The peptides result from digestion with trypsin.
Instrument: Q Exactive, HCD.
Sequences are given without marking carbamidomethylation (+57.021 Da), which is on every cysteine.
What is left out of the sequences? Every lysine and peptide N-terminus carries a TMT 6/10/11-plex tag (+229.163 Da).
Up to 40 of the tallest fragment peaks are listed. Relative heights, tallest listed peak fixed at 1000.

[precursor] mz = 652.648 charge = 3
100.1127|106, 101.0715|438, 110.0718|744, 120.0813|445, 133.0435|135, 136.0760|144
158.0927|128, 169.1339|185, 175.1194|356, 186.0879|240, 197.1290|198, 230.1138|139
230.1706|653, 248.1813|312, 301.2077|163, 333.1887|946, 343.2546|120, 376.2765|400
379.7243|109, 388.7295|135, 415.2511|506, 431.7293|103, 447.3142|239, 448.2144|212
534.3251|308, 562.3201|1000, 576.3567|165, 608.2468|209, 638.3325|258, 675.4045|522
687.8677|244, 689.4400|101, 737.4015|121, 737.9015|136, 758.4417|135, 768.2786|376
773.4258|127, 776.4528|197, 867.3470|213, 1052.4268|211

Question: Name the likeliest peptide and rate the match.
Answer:
* ANFLTQGEVCCNGTR [0.99]

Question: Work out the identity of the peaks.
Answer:
m/z 562.3201: b3
m/z 333.1887: y3
m/z 230.1706: whole tag
m/z 675.4045: b4
m/z 415.2511: b2
m/z 120.0813: imm(F)
m/z 101.0715: imm(Q)
m/z 175.1194: y1
m/z 534.3251: a3
m/z 186.0879: int(QG)
m/z 1052.4268: y9
m/z 776.4528: b5
m/z 301.2077: b1
m/z 230.1138: int(TQ)
m/z 133.0435: imm(C(cam))
m/z 758.4417: b5-H2O
m/z 158.0927: y1-NH3

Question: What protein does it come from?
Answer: Aldehyde dehydrogenase 9 family, member A1a, tandem duplicate 2 (ALDH9A1, A0A669D9C5), residues 290 to 304.

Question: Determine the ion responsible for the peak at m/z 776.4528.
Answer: The identity of the m/z 776.4528 peak is b5: the first 5 residues (ANFLT), charge 1+.

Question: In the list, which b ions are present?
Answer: b1, b2, b3, b4 and b5.

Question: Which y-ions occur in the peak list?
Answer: y1, y3 and y9.